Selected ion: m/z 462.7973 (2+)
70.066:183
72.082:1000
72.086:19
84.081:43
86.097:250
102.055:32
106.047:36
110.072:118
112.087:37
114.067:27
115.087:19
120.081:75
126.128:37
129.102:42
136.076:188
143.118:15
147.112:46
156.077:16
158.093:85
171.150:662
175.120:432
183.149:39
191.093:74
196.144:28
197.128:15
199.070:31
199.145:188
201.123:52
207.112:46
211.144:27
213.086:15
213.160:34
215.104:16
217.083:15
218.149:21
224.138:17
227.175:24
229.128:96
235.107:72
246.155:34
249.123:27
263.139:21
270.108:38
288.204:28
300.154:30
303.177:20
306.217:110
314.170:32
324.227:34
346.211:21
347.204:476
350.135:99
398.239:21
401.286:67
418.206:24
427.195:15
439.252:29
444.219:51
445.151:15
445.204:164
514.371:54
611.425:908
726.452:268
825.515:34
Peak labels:
70.066,immonium P
72.082,immonium V
86.097,immonium L/I
112.087,immonium R-NH3
158.093,y1-NH3
171.150,a2
175.120,y1
183.149,internal PL-CO
199.145,b2
211.144,internal PL
213.086,internal DP
215.104,internal VD
227.175,internal LL
288.204,y2
306.217,y5^2
314.170,b3
324.227,internal PLL
401.286,y3
514.371,y4
611.425,y5
726.452,y6
825.515,y7
Best match: VVDPLLIR (99%)
Formula: C43H77N11O11; Calculated mass: 923.5804 Da; Backbone bonds with an ion: 7 of 7; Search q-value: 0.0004; Taxon: Streptomyces rimosus; Measured neutral mass: 923.580 Da

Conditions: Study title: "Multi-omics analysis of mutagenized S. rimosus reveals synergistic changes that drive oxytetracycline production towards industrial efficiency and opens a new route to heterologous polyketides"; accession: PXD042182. Sample: Streptomyces rimosus subsp. rimosus. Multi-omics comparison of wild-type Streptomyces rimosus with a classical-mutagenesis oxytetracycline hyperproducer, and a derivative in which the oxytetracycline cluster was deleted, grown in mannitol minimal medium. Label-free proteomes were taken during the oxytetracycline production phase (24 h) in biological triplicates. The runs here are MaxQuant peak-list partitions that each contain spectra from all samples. Experimental condition: material: cells. Digestion: trypsin. These spectra were measured on Q Exactive HF. The software merged each recognised isotope cluster into one peak at charge 1.